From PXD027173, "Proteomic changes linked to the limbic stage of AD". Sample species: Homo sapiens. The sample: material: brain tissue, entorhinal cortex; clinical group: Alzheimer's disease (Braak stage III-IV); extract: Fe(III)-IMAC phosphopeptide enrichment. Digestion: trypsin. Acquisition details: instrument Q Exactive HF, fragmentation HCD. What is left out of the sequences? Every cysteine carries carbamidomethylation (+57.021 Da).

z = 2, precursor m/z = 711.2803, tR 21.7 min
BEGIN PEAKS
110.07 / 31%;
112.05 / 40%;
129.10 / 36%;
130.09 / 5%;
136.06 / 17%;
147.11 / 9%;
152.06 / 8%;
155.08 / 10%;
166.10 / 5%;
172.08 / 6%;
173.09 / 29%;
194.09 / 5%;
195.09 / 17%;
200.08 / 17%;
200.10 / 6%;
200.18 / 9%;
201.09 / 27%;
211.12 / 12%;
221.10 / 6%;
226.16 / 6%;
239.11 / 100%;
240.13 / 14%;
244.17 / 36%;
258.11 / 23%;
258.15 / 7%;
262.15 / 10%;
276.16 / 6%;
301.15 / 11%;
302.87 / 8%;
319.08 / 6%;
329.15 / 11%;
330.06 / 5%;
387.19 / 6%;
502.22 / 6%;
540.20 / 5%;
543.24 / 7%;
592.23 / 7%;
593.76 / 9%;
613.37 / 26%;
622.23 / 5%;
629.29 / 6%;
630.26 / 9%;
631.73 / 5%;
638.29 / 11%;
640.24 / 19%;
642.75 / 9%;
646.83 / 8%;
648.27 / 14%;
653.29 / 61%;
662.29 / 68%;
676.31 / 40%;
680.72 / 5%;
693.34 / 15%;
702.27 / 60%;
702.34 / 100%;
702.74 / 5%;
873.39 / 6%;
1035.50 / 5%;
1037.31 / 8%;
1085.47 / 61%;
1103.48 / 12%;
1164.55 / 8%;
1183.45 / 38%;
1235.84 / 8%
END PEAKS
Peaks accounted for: {"b2": 239.11, "prec-H3PO4++": 662.29, "y10-H3PO4": 1085.47, "prec-H2O++": 702.27, "y6": 676.31, "y10": 1183.45, "immonium H": 110.07, "b6-H3PO4": 648.27, "a2": 211.12, "y2": 262.15, "PG internal": 155.08, "y11-H3PO4++": 593.76, "y11++": 642.75, "y10-H3PO4++": 543.24, "y10++": 592.23, "y8-H3PO4": 873.39, "b2-H2O": 221.10}
Interpretation: HTPDQS(ph)PGMESR (0.90)
Modified residues: phosphorylation on S6 | Theoretical neutral mass: 1420.5442 Da | Share of listed intensity explained: 41% | Backbone bonds with an ion: 4 of 11 | Measured neutral mass: 1420.546 Da | Residues whose order the peaks leave open: P3-S6, P7-E10, S11-R12